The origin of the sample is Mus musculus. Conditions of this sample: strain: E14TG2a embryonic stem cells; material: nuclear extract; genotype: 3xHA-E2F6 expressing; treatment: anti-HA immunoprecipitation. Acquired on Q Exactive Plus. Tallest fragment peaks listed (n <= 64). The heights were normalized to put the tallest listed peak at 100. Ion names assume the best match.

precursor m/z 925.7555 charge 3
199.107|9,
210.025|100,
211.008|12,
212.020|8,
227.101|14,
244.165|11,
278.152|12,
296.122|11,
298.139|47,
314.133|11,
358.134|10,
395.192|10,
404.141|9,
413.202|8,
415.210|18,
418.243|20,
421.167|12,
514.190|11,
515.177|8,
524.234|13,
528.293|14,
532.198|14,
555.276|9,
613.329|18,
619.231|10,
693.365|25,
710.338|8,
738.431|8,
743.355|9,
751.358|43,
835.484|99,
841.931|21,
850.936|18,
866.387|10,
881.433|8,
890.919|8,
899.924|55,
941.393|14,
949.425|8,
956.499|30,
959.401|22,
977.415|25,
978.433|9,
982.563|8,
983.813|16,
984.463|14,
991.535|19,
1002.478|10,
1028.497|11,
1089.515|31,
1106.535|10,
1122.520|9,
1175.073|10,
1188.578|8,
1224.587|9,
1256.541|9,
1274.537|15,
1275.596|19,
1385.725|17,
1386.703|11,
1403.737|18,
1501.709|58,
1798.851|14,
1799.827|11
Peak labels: 278.152: y2 +MK | 415.210: y3 +H | 528.293: y4 +L | 738.431: y6 +PI | 835.484: y7 +P | 418.243: y7^2+ | 1002.478: y8 +S[Phospho] | 1089.515: y9 +S | 1188.578: y10 +V | 1275.596: y11 +S | 1501.709: y13 +PE | 751.358: y13^2+ | 1798.851: y16 +PAE | 899.924: y16^2+ | 1028.497: y19^2+ +SGL | 1122.520: y21^2+ +ST | 404.141: b5 | 532.198: b6 +Q | 619.231: b7 +S | 977.415: b11 | 1274.537: b14 +PAE | 984.463: y8-H2O | 991.535: y9-H3PO4 | 1403.737: y13-H3PO4 | 850.936: y16-H3PO4^2+ | 890.919: y16-H2O^2+ | 514.190: b6-H2O | 515.177: b6-NH3 | 959.401: b11-H2O | 1256.541: b14-H2O | 949.425: a11 | 199.107: internal-EP-CO | 227.101: internal-EP | 296.122: internal-PES-H2O | 298.139: internal-PAE | 314.133: internal-PES | 358.134: internal-DGGQ | 395.192: internal-PAEP | 413.202: internal-PESV | 524.234: internal-PAEPE | 978.433: b11 13C | 1799.827: y16 13C
Assignment: SSDGGQSTSGLPAEPESVSS[Phospho]PPILHMK, very likely
PTMs: phosphorylation on S20; Molecular formula: C113H184N31O46PS; Theoretical neutral mass: 2774.2470 Da; Intensity explained: 68%; Bond coverage: 15 of 26; Source protein: MAX gene-associated protein (Mga, A2AWL7); Position in protein: 2883-2909; Organism: Mus musculus; Measured neutral mass: 2774.245 Da; Residues whose order the peaks leave open: S1-G5, S9-L11, P12-E14, P15-E16, P22-I23, M26-K27